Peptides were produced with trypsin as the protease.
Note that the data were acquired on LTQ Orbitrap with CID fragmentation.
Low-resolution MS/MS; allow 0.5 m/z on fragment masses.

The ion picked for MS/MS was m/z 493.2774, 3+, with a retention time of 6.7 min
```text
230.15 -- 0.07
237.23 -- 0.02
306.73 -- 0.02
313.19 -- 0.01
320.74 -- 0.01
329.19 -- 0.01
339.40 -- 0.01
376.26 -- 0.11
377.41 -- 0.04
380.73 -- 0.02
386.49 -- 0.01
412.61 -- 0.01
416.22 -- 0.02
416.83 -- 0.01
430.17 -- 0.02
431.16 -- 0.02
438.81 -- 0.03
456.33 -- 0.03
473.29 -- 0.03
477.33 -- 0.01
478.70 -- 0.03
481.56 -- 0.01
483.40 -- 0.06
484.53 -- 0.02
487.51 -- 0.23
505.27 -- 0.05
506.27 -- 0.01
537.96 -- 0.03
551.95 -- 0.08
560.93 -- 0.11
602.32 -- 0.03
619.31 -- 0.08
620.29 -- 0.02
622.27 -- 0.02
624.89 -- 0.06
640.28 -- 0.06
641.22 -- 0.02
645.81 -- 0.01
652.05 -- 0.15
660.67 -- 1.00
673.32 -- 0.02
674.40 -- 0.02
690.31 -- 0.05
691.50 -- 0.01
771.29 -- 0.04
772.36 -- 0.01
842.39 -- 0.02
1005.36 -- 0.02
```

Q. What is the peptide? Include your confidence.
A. [TMT6plex]-SRPSMANEK[TMT6plex]
Est. probability: 99%

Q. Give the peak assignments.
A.
- y1, 376.26
- y2, 505.27
- y3, 619.31
- y4, 690.31
- b2, 473.29
- b6++, 430.17
- b8++, 551.95
- y3-NH3, 602.32
- y4-NH3, 673.32
- b2-NH3, 456.33
- b4-NH3, 640.28
- y1 M+1, 377.41
- y2 M+1, 506.27
- y3 M+1, 620.29
- b4-NH3 M+1, 641.22
- y4 M+1, 691.50

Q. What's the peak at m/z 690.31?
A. The peak at m/z 690.31 is assigned to y4, which represents the last 4 residues (ANEK), charge 1+.